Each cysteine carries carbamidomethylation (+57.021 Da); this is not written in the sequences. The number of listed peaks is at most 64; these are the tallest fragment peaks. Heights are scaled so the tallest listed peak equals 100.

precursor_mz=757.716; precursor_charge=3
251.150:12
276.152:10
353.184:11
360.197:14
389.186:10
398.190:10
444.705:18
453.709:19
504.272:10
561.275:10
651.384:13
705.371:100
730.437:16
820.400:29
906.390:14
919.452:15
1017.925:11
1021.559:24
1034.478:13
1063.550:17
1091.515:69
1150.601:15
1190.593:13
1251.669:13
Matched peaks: b2 251.150, y7(2+) 353.184, y4 360.197, b6 651.384, y7 705.371, y8 820.400, y9 919.452, y10 1034.478, b11-18 1063.550, y11 1091.515, y12 1190.593
Putative peptide: LHSLSLSAGQSVGDVDPFTGAGR
Certainty: 90%
Other possibilities: nothing close
PTMs: none
Formula: C97H155N29O34
Cleavages seen: 9 of 22
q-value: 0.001
Taxon: Ramazzottius varieornatus
Measured neutral mass: 2270.126 Da

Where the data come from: Organisms in this study: Ramazzottius varieornatus and Hypsibius exemplaris. The protein sample was treated with trypsin for digestion. Fragment spectra were generated by HCD and measured on Orbitrap Exploris 480.